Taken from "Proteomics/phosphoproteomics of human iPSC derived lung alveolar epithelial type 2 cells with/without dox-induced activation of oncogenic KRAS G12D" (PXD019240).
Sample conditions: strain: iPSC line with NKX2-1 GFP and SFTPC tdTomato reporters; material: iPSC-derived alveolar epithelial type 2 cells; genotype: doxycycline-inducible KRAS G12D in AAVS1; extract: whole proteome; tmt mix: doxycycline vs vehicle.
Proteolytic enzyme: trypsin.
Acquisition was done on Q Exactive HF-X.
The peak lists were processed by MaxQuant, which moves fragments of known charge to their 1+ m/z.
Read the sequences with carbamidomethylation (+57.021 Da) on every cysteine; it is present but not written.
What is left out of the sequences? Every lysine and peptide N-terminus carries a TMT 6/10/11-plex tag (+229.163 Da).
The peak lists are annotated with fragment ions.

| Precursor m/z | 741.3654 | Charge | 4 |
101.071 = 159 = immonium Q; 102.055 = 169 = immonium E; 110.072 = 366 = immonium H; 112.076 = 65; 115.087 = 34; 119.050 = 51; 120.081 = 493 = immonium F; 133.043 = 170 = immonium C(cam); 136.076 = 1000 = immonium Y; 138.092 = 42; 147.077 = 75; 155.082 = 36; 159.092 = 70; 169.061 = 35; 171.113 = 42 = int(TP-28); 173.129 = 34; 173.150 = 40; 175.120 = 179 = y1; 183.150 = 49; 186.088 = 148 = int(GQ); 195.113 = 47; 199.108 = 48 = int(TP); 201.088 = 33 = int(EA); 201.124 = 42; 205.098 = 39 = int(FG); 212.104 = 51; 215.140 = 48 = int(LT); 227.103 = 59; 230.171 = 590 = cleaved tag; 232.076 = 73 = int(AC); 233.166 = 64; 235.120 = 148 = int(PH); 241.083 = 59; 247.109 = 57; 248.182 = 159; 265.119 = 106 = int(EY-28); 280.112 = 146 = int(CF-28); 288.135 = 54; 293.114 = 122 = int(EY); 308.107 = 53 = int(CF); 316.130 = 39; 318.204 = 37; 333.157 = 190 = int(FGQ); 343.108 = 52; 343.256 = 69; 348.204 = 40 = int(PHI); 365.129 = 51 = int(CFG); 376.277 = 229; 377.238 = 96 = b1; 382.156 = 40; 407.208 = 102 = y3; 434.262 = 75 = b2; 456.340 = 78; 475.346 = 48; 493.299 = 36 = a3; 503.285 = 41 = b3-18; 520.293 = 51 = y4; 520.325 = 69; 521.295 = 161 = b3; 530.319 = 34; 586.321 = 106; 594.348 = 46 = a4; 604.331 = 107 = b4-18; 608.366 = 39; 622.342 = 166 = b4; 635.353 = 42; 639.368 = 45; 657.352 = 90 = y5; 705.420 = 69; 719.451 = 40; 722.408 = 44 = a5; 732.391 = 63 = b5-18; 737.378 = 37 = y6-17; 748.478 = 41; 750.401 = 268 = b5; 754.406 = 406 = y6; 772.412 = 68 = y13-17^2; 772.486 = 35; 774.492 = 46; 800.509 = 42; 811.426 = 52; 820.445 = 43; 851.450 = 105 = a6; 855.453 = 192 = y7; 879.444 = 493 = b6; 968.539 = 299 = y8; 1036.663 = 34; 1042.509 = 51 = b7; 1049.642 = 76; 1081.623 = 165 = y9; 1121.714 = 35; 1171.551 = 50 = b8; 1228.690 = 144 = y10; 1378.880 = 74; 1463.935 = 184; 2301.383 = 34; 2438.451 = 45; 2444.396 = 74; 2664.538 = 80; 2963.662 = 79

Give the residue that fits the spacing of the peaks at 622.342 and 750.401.
The peaks are 128.059 apart, matching glutamine (Q) with residue mass 128.059.

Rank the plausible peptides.
FGSTQEYEACFGQFILTPHIMTR - firm